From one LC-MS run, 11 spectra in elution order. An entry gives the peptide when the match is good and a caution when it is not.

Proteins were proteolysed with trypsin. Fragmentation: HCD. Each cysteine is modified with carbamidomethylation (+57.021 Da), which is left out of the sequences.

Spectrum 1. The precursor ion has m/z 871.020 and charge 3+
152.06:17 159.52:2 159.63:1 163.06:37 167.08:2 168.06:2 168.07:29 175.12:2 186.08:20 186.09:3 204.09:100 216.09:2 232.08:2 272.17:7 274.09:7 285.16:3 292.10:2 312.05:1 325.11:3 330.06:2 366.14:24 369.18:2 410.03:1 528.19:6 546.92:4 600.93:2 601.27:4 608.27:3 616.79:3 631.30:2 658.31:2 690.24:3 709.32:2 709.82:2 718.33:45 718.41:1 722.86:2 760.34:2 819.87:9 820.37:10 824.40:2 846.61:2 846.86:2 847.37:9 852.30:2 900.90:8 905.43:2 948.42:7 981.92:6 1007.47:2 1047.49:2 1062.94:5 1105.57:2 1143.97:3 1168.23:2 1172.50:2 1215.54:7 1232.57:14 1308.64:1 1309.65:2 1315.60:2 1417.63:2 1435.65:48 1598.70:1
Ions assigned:
175.12,y1 +R
272.17,y2 +P
631.30,y5 +NNM
760.34,y6 +E
847.37,y7 +S
948.42,y8 +T
1047.49,y9 +V
186.09,b2 +AN
285.16,b3 +V
369.18,b4-NH3
168.07,HexNAc-2H2O oxonium
186.08,HexNAc-H2O oxonium
204.09,HexNAc oxonium
366.14,HexHexNAc oxonium
528.19,Hex2HexNAc oxonium
546.92,Y2³⁺
600.93,Y3³⁺
616.79,Y0²⁺
718.33,Y1²⁺
819.87,Y2²⁺
900.90,Y3²⁺
981.92,Y4²⁺
1062.94,Y5²⁺
1232.57,Y0
1435.65,Y1
601.27,Y3³⁺ isotope
820.37,Y2²⁺ isotope
Potential peptides: {"ANVTSENNMPR carrying about 1378 Da of N-glycan of unsettled composition": "strong"}

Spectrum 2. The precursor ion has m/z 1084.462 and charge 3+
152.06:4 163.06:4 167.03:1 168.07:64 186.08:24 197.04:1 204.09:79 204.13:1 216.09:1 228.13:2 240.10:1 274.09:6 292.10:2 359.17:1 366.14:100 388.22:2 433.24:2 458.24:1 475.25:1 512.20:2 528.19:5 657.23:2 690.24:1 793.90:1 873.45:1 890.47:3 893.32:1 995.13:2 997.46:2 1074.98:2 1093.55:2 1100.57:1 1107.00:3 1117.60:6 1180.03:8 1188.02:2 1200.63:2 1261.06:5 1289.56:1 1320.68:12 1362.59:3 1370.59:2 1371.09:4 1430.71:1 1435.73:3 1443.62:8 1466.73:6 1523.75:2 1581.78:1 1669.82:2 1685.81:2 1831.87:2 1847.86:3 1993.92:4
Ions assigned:
204.13,y2 +GK
433.24,y4 +TQ
890.47,y8
228.13,b2 +VQ
873.45,y8-NH3
168.07,HexNAc-2H2O oxonium
186.08,HexNAc-H2O oxonium
204.09,HexNAc oxonium
366.14,HexHexNAc oxonium
512.20,HexHexNAcFuc oxonium
528.19,Hex2HexNAc oxonium
1117.60,Y0
1320.68,Y1
1466.73,Y1+Fuc
1523.75,Y2
1669.82,Y2+Fuc
1685.81,Y3
1847.86,Y4
359.17,int PFN
458.24,int PFNV
Potential peptides: {"VQPFNVTQGK with an N-glycan of about 2134 Da, composition not settled": "strong"}

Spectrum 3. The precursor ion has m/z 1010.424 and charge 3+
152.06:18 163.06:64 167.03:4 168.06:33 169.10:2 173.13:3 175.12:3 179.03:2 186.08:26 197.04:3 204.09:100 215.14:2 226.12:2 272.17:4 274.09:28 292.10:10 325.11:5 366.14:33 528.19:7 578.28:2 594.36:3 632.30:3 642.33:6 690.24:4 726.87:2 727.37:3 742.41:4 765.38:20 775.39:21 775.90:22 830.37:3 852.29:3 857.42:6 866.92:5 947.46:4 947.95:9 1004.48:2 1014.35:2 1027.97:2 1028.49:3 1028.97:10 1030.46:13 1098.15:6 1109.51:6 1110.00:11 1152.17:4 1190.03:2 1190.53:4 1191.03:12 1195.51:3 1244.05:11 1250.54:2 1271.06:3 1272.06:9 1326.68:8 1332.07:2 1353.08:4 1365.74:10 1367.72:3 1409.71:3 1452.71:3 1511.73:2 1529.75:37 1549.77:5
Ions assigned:
175.12,y1 +R
272.17,y2 +P
642.33,y5 +PWS
857.42,y7 +TN
765.38,b7-NH3
215.14,a2
168.06,HexNAc-2H2O oxonium
186.08,HexNAc-H2O oxonium
204.09,HexNAc oxonium
366.14,HexHexNAc oxonium
528.19,Hex2HexNAc oxonium
578.28,Y2³⁺
632.30,Y3³⁺
866.92,Y2²⁺
947.95,Y3²⁺
1028.97,Y4²⁺
1110.00,Y5²⁺
1326.68,Y0
1529.75,Y1
Potential peptides: {"LENITNPWSPR carrying about 1703 Da of N-glycan of unsettled composition": "strong"}

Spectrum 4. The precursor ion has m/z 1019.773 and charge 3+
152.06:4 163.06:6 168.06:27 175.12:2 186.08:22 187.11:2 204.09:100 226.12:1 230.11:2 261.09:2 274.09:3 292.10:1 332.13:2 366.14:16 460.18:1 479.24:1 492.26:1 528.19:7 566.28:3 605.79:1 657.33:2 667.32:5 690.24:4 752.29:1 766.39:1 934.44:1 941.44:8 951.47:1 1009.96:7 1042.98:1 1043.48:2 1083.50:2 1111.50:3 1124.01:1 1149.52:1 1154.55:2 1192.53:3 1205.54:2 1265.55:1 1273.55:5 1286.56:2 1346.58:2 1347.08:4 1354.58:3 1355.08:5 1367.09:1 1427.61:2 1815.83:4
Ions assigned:
479.24,y5
566.28,y6 +S
667.32,y7 +T
766.39,y8 +V
951.47,y10 +AN
261.09,b2 +ME
332.13,b3 +A
460.18,b4 +Q
752.29,b6 +EY
1149.52,b10
934.44,y10-NH3
605.79,y12-NH3²⁺
168.06,HexNAc-2H2O oxonium
186.08,HexNAc-H2O oxonium
204.09,HexNAc oxonium
366.14,HexHexNAc oxonium
528.19,Hex2HexNAc oxonium
1009.96,Y1²⁺
1111.50,Y2²⁺
1192.53,Y3²⁺
1273.55,Y4²⁺
1354.58,Y5²⁺
1815.83,Y0
1355.08,Y5²⁺ isotope
Potential peptides: {"MEAQEYIANVTSSSSAK with an N-glycan of about 1241 Da, composition not settled": "strong"}

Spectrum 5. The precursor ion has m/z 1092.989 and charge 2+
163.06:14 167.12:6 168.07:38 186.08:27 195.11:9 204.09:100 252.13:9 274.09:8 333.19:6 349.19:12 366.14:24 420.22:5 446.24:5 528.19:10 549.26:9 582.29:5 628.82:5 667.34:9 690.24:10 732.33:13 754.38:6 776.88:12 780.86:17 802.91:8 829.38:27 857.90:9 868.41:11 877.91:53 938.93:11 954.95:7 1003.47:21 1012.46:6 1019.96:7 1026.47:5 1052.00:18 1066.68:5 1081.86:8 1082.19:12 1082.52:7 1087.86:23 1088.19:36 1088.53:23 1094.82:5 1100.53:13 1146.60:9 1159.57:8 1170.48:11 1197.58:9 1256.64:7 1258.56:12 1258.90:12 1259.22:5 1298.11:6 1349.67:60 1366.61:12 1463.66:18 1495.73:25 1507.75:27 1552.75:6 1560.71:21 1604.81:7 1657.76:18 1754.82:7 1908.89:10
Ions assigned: nothing assigned
Potential peptides: no confident match

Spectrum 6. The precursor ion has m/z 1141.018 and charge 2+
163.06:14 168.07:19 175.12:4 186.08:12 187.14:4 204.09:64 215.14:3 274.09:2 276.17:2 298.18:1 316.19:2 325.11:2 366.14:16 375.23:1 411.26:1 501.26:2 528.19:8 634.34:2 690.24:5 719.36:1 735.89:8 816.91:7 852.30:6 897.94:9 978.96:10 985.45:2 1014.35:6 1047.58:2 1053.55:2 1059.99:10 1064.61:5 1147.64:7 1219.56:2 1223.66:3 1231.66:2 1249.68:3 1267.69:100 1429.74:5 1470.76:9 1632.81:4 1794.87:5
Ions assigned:
175.12,y1 +R
276.17,y2 +T
375.23,y3 +V
215.14,b2 +TL
316.19,b3 +T
298.18,b3-H2O
411.26,b4-H2O
187.14,a2
168.07,HexNAc-2H2O oxonium
186.08,HexNAc-H2O oxonium
204.09,HexNAc oxonium
366.14,HexHexNAc oxonium
528.19,Hex2HexNAc oxonium
634.34,Y1²⁺
735.89,Y2²⁺
816.91,Y3²⁺
897.94,Y4²⁺
978.96,Y5²⁺
1064.61,Y0
1267.69,Y1
1470.76,Y2
1632.81,Y3
1794.87,Y4
Potential peptides: {"TLTLFN[Glycan:HexNAc2Hex5]VTR": "strong"}
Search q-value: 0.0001

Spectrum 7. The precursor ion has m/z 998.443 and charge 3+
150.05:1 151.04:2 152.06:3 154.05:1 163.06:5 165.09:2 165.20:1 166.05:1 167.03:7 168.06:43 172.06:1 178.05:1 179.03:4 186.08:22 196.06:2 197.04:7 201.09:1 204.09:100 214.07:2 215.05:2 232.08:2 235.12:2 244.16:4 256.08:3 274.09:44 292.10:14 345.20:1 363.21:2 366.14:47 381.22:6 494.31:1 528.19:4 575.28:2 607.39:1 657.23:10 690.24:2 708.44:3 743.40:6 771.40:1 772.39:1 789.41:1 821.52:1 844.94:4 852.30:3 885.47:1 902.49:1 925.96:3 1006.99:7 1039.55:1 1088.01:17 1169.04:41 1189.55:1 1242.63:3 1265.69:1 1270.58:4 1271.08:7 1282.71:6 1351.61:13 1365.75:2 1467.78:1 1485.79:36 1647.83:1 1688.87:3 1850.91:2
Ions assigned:
244.16,y2 +PK
381.22,y3 +H
494.31,y4 +I
607.39,y5 +L
708.44,y6 +T
821.52,y7 +I
201.09,b2 +AE
575.28,b5 +FNI
789.41,b7 +TL
902.49,b8 +I
1039.55,b9 +H
363.21,y3-H2O
771.40,b7-H2O
772.39,b7-NH3
885.47,b8-NH3
168.06,HexNAc-2H2O oxonium
186.08,HexNAc-H2O oxonium
204.09,HexNAc oxonium
274.09,NeuAc-H2O oxonium
292.10,NeuAc oxonium
366.14,HexHexNAc oxonium
528.19,Hex2HexNAc oxonium
657.23,HexHexNAcNeuAc oxonium
743.40,Y1²⁺
844.94,Y2²⁺
925.96,Y3²⁺
1006.99,Y4²⁺
1088.01,Y5²⁺
1282.71,Y0
1485.79,Y1
1688.87,Y2
1850.91,Y3
235.12,int HP
Potential peptides: {"AEFN[Glycan:HexNAc3Hex5NeuAc1]ITLIHPK": "strong"}
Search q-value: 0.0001

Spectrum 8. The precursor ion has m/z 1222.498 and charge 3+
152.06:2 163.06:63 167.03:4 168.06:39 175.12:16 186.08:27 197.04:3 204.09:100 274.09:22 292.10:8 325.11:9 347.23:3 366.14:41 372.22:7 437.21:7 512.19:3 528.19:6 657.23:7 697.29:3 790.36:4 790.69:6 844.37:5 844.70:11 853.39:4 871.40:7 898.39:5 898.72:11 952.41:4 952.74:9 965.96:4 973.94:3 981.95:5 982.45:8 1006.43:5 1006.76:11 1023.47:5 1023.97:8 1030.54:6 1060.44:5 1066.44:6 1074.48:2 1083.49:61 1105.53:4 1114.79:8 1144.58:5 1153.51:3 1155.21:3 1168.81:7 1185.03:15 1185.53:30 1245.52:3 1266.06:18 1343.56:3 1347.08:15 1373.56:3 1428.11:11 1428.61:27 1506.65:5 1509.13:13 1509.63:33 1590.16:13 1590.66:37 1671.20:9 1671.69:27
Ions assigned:
175.12,y1 +R
437.21,y3 +FD
871.40,y6 +YRD
853.39,y6-H2O
1074.48,b9-H2O
168.06,HexNAc-2H2O oxonium
186.08,HexNAc-H2O oxonium
204.09,HexNAc oxonium
366.14,HexHexNAc oxonium
528.19,Hex2HexNAc oxonium
790.36,Y2³⁺
844.37,Y3³⁺
898.39,Y4³⁺
952.41,Y5³⁺
981.95,Y0²⁺
1083.49,Y1²⁺
1185.03,Y2²⁺
1266.06,Y3²⁺
1347.08,Y4²⁺
1428.11,Y5²⁺
790.69,Y2³⁺ isotope
844.70,Y3³⁺ isotope
898.72,Y4³⁺ isotope
952.74,Y5³⁺ isotope
982.45,Y0²⁺ isotope
1185.53,Y2²⁺ isotope
1428.61,Y5²⁺ isotope
Potential peptides: {"VWNSTFIEDYRDFDR carrying about 1703 Da of N-glycan of unsettled composition": "strong"}

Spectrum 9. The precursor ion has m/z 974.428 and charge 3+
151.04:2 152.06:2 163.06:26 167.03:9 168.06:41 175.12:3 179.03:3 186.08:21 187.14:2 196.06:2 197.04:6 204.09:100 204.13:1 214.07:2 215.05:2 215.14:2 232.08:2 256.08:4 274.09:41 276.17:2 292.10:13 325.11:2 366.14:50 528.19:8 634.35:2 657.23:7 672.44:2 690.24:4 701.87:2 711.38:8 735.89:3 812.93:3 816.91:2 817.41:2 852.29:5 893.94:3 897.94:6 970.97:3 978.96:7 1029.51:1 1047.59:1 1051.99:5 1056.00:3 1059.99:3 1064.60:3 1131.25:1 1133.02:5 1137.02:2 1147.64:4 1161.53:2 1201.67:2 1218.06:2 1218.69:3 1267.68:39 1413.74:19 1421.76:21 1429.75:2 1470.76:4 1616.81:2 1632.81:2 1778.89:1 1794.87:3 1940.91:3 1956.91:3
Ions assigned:
175.12,y1 +R
276.17,y2 +T
672.44,y6
168.06,HexNAc-2H2O oxonium
186.08,HexNAc-H2O oxonium
204.09,HexNAc oxonium
366.14,HexHexNAc oxonium
528.19,Hex2HexNAc oxonium
711.38,Y1²⁺
812.93,Y2²⁺
893.94,Y3²⁺
1056.00,Y5²⁺
1218.69,Y0
1421.76,Y1
187.14,int LT-CO
215.14,int LT
Potential peptides: {"TNMSLGLILTR plus an N-glycan near 1703 Da; its composition is open": "strong"}

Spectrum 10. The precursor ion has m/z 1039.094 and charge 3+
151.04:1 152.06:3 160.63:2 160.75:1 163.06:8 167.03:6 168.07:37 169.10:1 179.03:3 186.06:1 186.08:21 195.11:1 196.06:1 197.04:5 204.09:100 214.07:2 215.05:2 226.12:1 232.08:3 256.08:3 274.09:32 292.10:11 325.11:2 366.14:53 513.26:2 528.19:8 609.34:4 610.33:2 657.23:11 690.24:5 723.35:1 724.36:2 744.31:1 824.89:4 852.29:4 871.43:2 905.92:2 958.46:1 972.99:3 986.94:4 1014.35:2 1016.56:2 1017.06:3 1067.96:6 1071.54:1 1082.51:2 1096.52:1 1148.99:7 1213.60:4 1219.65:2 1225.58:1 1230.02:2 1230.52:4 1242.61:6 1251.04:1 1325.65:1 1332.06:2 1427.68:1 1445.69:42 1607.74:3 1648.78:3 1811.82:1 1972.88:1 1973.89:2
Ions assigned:
609.34,y4
724.36,y5 +D
871.43,y6 +F
958.46,y7 +S
1071.54,y8 +L
1096.52,b9
168.07,HexNAc-2H2O oxonium
186.08,HexNAc-H2O oxonium
204.09,HexNAc oxonium
274.09,NeuAc-H2O oxonium
292.10,NeuAc oxonium
366.14,HexHexNAc oxonium
528.19,Hex2HexNAc oxonium
657.23,HexHexNAcNeuAc oxonium
723.35,Y1²⁺
824.89,Y2²⁺
905.92,Y3²⁺
986.94,Y4²⁺
1067.96,Y5²⁺
1242.61,Y0
1445.69,Y1
1648.78,Y2
1972.88,Y4
1973.89,Y4 isotope
Potential peptides: {"GN[Glycan:HexNAc3Hex6NeuAc1]LSFDWYIK": "strong"}
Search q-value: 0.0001

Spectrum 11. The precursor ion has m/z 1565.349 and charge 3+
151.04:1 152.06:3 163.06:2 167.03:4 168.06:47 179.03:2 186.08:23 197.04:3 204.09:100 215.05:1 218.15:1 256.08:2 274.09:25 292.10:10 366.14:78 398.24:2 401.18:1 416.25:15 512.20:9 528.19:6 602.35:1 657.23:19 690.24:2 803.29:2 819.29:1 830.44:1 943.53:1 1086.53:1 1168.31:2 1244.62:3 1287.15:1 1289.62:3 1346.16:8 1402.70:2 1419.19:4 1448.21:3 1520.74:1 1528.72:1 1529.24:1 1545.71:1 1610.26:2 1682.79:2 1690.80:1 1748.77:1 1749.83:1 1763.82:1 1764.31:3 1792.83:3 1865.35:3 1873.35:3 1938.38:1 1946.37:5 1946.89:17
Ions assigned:
218.15,y2 +AK
416.25,y4 +PT
602.35,y6 +SV
1086.53,y11
1545.71,y15
830.44,b8
943.53,b9 +L
1289.62,b12 +GCE
1402.70,b13 +L
398.24,y4-H2O
401.18,b4-H2O
168.06,HexNAc-2H2O oxonium
186.08,HexNAc-H2O oxonium
204.09,HexNAc oxonium
274.09,NeuAc-H2O oxonium
292.10,NeuAc oxonium
366.14,HexHexNAc oxonium
512.20,HexHexNAcFuc oxonium
528.19,Hex2HexNAc oxonium
657.23,HexHexNAcNeuAc oxonium
1244.62,Y0²⁺
1346.16,Y1²⁺
1419.19,Y1+Fuc²⁺
Potential peptides: {"GPYTLQGLLGCELGPDNTSVPTAK plus an N-glycan near 2206 Da; its composition is open": "strong"}